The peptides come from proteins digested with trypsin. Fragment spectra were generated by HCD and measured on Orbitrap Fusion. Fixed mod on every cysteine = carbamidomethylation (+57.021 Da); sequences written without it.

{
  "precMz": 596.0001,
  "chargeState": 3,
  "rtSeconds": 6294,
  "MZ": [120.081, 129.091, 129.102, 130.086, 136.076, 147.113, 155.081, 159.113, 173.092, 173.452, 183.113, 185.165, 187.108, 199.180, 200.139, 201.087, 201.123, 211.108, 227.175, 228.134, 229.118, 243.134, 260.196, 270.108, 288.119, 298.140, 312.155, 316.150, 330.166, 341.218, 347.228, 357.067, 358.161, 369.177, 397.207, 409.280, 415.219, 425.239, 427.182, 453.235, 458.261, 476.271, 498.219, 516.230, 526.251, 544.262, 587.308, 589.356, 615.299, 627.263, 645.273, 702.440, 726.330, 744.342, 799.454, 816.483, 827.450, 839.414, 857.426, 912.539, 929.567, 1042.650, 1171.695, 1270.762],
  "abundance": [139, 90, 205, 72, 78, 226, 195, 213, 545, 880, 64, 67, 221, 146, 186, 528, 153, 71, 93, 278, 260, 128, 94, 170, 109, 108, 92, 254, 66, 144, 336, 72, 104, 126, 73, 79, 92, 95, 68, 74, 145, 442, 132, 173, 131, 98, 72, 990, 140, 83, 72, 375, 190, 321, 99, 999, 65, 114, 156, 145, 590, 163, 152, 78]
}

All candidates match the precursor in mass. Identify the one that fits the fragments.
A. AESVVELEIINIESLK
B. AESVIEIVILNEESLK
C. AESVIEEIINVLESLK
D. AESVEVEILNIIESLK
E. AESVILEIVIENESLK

Best fit: D

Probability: 0.99
Interpreted peaks: y1-H2O (129.10); y1-NH3 (130.09); y1 (147.11); internal SV-CO (159.11); a2 (173.09); internal SL-H2O (183.11); internal SV (187.11); internal IL-CO (199.18); internal LN-CO (200.14); b2 (201.09); internal SL (201.12); internal VE-H2O (211.11); internal IL (227.18); internal LN (228.13); internal VE (229.12); internal EI (243.13); y2 (260.20); b3-H2O (270.11); b3 (288.12); internal ESV-H2O (298.14); internal IES-H2O (312.16); internal ESV (316.15); internal IES (330.17); internal ILN (341.22); y3 (347.23); internal EVE (358.16); b4-H2O (369.18); internal SVEV (415.22); y4-H2O (458.26); y4 (476.27); b5-H2O (498.22); b5 (516.23); y5 (589.36); b6 (615.30); y6 (702.44); b7-H2O (726.33); b7 (744.34); y7-NH3 (799.45); y7 (816.48); b8-H2O (839.41); b8 (857.43); y8-NH3 (912.54); y8 (929.57); y9 (1042.65); y10 (1171.70); y11 (1270.76)